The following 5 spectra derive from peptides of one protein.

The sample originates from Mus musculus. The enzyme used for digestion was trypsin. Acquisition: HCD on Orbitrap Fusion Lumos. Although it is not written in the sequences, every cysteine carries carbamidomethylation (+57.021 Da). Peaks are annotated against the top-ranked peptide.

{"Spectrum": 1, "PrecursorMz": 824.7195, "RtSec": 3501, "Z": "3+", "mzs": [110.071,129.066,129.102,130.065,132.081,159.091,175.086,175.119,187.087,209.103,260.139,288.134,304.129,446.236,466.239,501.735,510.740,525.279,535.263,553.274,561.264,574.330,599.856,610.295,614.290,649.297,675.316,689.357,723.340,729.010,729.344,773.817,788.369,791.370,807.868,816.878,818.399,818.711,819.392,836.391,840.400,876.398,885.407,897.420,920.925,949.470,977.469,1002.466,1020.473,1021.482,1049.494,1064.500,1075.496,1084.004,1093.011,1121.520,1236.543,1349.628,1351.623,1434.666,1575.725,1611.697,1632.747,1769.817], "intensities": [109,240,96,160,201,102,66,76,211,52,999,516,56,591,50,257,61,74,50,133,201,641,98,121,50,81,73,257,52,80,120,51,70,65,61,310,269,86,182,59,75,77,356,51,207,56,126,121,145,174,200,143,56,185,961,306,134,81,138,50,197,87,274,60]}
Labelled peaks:
  175.119 y(1)
  446.236 y(4)
  574.330 y(5)
  689.357 y(6)
  818.399 y(7)
  1020.473 y(8)
  510.740 y(8)++
  1121.520 y(9)
  561.264 y(9)++
  1236.543 y(10)
  1349.628 y(11)
  675.316 y(11)++
  1575.725 y(13)
  788.369 y(13)++
  1632.747 y(14)
  816.878 y(14)++
  1769.817 y(15)
  885.407 y(15)++
  920.925 y(16)++
  977.469 y(17)++
  1049.494 y(19)++
  1093.011 y(20)++
  729.010 y(20)+++
  288.134 b(2)
  840.400 b(8)
  897.420 b(9)
  1351.623 b(13)
  1002.466 y(8)-H2O
  501.735 y(8)-H2O++
  807.868 y(14)-H2O++
  876.398 y(15)-H2O++
  1084.004 y(20)-H2O++
  614.290 b(6)-H2O
  1434.666 b(14)-H2O
  260.139 a(2)
  818.711 precursor-H2O+++
  209.103 internal-AH
  304.129 internal-TW[Oxidation]
  110.071 imm H
  159.091 imm W
  729.344 y(20)+++ isotope
  1021.482 y(8) isotope
First choice: TWSGSIAHGPELDTW[Oxidation]EDKPSSR
Certainty: 90%
Also possible: none close

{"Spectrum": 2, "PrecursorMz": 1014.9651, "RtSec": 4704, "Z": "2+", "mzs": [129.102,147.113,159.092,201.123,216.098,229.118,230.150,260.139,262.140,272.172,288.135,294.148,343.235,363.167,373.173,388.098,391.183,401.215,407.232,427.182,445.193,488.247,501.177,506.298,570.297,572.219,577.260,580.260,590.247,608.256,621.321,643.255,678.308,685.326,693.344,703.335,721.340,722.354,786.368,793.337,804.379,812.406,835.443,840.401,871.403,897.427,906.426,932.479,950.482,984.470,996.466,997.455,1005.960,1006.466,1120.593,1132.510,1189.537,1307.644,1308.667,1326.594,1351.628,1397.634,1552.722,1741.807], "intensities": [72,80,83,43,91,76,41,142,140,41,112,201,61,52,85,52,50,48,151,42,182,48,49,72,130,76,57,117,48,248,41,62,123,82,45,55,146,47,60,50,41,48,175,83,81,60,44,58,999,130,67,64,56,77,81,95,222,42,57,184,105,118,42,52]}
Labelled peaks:
  147.113 y(1)
  262.140 y(2)
  391.183 y(3)
  577.260 y(4)
  678.308 y(5)
  793.337 y(6)
  906.426 y(7)
  1132.510 y(9)
  1189.537 y(10)
  1326.594 y(11)
  1397.634 y(12)
  1741.807 y(16)
  871.403 y(16)++
  288.135 b(2)
  703.335 b(7)
  840.401 b(8)
  897.427 b(9)
  1351.628 b(13)
  129.102 y(1)-H2O
  373.173 y(3)-H2O
  685.326 b(7)-H2O
  260.139 a(2)
  812.406 a(8)
  1005.960 precursor-H2O++
  1006.466 precursor-NH3++
  159.092 imm W
First choice: TWSGSIAHGPELDTWEDK
Certainty: 99%
Also possible: none close

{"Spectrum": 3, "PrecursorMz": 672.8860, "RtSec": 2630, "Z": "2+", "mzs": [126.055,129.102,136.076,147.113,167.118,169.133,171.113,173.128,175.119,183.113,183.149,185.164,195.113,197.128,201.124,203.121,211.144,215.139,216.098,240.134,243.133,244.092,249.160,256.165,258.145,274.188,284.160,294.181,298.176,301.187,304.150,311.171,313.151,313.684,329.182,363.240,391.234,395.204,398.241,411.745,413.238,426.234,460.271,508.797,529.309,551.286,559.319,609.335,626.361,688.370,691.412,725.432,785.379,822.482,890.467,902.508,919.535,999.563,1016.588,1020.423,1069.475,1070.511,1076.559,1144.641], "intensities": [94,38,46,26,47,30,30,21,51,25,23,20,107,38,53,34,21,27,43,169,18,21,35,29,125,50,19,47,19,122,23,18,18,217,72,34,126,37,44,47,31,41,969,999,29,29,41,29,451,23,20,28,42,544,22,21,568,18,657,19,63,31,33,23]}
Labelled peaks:
  175.119 y(1)
  274.188 y(2)
  529.309 y(5)
  626.361 y(6)
  725.432 y(7)
  822.482 y(8)
  411.745 y(8)++
  919.535 y(9)
  460.271 y(9)++
  1016.588 y(10)
  508.797 y(10)++
  1144.641 y(12)
  201.124 b(2)
  258.145 b(3)
  329.182 b(4)
  426.234 b(5)
  609.335 y(6)-NH3
  902.508 y(9)-NH3
  999.563 y(10)-NH3
  183.113 b(2)-H2O
  240.134 b(3)-H2O
  311.171 b(4)-H2O
  173.128 a(2)
  301.187 a(4)
  398.241 a(5)
  167.118 internal-PP-CO
  169.133 internal-PV-CO
  195.113 internal-PP
  197.128 internal-PV
  216.098 internal-SGA
  294.181 internal-PPV
  313.151 internal-SGAP
  391.234 internal-PPPV
  559.319 internal-PPVPPA
First choice: LSGAPPPVPPASVR
Certainty: 99%
Also possible: none close

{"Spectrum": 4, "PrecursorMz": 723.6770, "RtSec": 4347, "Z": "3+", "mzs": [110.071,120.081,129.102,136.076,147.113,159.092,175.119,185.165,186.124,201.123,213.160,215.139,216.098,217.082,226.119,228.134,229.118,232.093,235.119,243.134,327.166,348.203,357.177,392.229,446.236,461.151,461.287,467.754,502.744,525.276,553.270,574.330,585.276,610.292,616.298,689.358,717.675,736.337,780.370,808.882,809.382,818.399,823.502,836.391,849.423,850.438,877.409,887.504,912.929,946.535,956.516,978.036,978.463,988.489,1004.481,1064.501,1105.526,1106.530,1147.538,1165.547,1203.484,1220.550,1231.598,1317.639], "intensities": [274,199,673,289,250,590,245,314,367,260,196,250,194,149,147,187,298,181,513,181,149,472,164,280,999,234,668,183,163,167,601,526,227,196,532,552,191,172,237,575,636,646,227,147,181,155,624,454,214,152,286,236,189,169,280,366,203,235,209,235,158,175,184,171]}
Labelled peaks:
  175.119 y(1)
  446.236 y(4)
  574.330 y(5)
  689.358 y(6)
  818.399 y(7)
  1004.481 y(8)
  502.744 y(8)++
  1105.526 y(9)
  1220.550 y(10)
  780.370 y(13)++
  808.882 y(14)++
  877.409 y(15)++
  912.929 y(16)++
  232.093 b(3)
  553.270 b(6)
  610.292 b(7)
  836.391 b(9)
  1064.501 b(11)
  1165.547 b(12)
  327.166 b(4)-H2O
  1147.538 b(12)-H2O
  525.276 a(6)
  717.675 precursor-H2O+++
  201.123 internal-SI
  215.139 internal-EL-CO
  217.082 internal-DT
  229.118 internal-LD
  243.134 internal-EL
  110.071 imm H
  159.092 imm W
  809.382 y(14)++ isotope
  1106.530 y(9) isotope
First choice: SGSIAHGPELDTWEDKPSSR
Certainty: 99%
Also possible: none close

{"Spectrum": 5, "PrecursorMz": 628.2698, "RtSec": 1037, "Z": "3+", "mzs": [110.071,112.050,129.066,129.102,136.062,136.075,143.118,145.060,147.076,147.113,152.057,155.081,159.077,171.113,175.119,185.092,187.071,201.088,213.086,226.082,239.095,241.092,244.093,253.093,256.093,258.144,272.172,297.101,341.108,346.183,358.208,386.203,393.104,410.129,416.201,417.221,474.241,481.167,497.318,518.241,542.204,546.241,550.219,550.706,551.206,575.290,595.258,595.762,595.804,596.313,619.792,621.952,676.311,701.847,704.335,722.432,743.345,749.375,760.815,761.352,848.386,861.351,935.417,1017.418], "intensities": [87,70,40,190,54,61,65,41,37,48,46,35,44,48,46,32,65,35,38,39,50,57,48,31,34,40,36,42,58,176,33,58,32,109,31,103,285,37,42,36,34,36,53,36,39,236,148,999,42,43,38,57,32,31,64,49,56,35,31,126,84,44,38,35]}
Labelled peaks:
  175.119 y(1)
  346.183 y(4)
  417.221 y(5)
  474.241 y(6)
  575.290 y(7)
  704.335 y(8)
  761.352 y(9)
  848.386 y(10)
  935.417 y(11)
  171.113 b(2)
  258.144 b(3)
  386.203 b(5)
  861.351 b(11)
  743.345 y(9)-H2O
  143.118 a(2)
  358.208 a(5)
First choice: GLSGACGGGGSSSSGETGAGGGR
Certainty: 99%
Also possible: none close

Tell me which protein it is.
BLOC-1-related complex subunit 6 (Borcs6, Q9D6W8).

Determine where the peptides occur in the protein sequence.
TWSGSIAHGPELDTWEDK (64-81), TWSGSIAHGPELDTWEDKPSSR (64-85), SGSIAHGPELDTWEDKPSSR (66-85), GLSGACGGGGSSSSGETGAGGGR (176-198), LSGAPPPVPPASVR (232-245).

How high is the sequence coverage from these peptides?
Covered residues: 59/360 (16%).